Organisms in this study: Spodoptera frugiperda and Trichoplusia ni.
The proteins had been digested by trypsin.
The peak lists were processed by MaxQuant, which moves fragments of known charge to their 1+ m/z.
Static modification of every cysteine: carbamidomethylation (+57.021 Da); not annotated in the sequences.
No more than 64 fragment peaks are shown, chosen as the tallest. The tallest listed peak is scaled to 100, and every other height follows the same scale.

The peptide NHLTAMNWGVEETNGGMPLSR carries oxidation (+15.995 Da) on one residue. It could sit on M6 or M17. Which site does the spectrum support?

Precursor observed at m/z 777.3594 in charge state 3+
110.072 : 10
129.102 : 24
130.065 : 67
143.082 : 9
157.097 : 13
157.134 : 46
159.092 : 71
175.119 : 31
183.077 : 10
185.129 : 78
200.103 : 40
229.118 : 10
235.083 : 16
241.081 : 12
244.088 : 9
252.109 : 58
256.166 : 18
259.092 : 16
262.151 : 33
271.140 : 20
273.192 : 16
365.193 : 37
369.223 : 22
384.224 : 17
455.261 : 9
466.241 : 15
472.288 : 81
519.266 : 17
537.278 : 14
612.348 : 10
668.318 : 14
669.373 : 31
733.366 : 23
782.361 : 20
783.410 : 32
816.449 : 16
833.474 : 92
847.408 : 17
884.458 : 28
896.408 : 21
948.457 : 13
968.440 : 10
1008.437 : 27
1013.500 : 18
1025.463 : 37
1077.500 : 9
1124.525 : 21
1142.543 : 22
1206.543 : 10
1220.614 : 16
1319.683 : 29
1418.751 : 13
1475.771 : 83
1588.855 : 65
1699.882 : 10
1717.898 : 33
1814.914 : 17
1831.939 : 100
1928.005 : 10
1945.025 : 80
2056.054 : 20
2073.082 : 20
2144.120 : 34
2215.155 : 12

y(7) at 733.366, b(9) at 1025.463 and b(10) at 1124.525 will fit M17 but will not fit M6. site: M17 | peptide: NHLTAMNWGVEETNGGM(+15.99)PLSR.

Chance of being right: 0.99
Explained peaks: 110.072 (immonium H); 159.092 (immonium W); 175.119 (y(1)); 235.083 (b(2)-NH3); 252.109 (b(2)); 262.151 (y(2)); 365.193 (b(3)); 455.261 (y(4)-NH3); 466.241 (b(4)); 472.288 (y(4)); 519.266 (b(5)-H2O); 537.278 (b(5)); 612.348 (y(6)-CH4SO); 668.318 (b(6)); 669.373 (y(7)-CH4SO); 733.366 (y(7)); 782.361 (b(7)); 783.410 (y(8)-CH4SO); 847.408 (y(8)); 884.458 (y(9)-CH4SO); 948.457 (y(9)); 968.440 (b(8)); 1008.437 (b(9)-NH3); 1013.500 (y(10)-CH4SO); 1025.463 (b(9)); 1077.500 (y(10)); 1124.525 (b(10)); 1142.543 (y(11)-CH4SO); 1206.543 (y(11))